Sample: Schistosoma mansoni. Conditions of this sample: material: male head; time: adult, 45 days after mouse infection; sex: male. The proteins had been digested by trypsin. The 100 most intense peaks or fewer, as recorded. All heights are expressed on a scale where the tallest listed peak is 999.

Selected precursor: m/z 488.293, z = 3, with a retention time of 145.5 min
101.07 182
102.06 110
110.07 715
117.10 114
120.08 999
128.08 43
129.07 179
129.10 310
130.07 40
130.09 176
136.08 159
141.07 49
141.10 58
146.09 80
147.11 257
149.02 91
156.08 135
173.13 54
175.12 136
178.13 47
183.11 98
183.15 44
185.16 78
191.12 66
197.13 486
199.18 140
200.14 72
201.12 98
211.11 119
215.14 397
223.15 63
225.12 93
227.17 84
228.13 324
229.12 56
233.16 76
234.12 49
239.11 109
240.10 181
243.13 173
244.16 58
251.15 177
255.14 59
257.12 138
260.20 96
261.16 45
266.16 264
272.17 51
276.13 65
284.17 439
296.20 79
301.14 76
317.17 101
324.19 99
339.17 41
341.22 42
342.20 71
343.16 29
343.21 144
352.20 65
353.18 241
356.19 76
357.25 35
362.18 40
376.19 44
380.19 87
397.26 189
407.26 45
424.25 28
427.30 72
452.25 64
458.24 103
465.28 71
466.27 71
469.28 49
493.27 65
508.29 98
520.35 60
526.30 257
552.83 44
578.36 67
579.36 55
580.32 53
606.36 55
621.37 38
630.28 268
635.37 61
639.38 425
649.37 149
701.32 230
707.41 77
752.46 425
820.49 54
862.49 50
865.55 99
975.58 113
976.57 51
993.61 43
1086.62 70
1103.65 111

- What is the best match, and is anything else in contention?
  ELVQQILLELHK 0.99

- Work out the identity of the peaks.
  147.11 [y1], 284.17 [y2], 397.26 [y3], 526.30 [y4], 639.38 [y5], 752.46 [y6], 865.55 [y7], 993.61 [y8], 243.13 [b2], 342.20 [b3], 129.10 [y1-H2O], 130.09 [y1-NH3], 266.16 [y2-H2O], 508.29 [y4-H2O], 621.37 [y5-H2O], 1103.65 [y9-H2O], 225.12 [b2-H2O], 324.19 [b3-H2O], 452.25 [b4-H2O], 102.06 [a1], 215.14 [a2], 356.19 [int. VQQ], 362.18 [int. ELH-H2O], 380.19 [int. ELH], 493.27 [int. LELH], 110.07 [imm. H]
Another precursor seems to contribute: LNIDLFLK (2+, m/z 488.29): 228.13 [b2], 260.20 [y2], 341.22 [b3], 407.26 [y3], 520.35 [y4], 635.37 [y5]